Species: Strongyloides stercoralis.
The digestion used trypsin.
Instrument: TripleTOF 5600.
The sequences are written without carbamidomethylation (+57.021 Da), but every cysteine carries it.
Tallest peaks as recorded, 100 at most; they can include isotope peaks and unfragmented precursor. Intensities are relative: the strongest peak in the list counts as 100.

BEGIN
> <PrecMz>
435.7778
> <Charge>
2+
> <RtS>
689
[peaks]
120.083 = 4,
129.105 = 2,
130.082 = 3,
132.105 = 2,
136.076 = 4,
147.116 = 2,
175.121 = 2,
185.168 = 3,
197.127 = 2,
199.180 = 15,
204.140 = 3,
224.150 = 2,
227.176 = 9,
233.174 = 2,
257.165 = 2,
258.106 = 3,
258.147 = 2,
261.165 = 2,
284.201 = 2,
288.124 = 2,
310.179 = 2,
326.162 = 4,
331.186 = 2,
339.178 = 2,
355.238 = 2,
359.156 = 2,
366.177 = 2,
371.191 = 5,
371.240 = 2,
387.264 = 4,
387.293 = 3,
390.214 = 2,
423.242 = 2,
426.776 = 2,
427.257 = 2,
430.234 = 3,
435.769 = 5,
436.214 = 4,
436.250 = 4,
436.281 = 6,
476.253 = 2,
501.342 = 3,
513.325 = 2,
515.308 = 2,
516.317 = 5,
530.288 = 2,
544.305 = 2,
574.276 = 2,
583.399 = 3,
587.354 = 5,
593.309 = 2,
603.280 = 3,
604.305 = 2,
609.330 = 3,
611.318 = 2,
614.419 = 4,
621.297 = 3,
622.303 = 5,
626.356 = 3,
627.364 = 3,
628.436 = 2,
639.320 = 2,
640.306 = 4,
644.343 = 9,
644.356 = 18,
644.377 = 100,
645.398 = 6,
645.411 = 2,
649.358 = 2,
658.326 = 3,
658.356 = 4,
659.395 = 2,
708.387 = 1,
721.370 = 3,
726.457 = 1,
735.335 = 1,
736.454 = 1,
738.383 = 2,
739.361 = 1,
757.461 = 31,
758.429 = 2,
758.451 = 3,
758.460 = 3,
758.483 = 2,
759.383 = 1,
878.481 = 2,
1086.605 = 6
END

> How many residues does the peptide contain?
It has 8 residues.

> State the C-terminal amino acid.
R, that is, arginine.

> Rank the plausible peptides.
ILGAEIVR
Confidence: almost certain

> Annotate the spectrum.
644.377  y6
757.461  y7
199.180  a2
227.176  b2
516.317  y4
371.191  int(LGAE)
587.354  y5
758.460  y7 isotope
257.165  y2-NH3
426.776  p-H2O++
284.201  b3
175.121  y1
355.238  b4
427.257  p-NH3++

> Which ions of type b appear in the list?
b2, b3 and b4.

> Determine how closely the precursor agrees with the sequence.
From the calculated m/z, 435.7740, an error of +8.7 ppm follows.

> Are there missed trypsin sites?
Zero missed sites.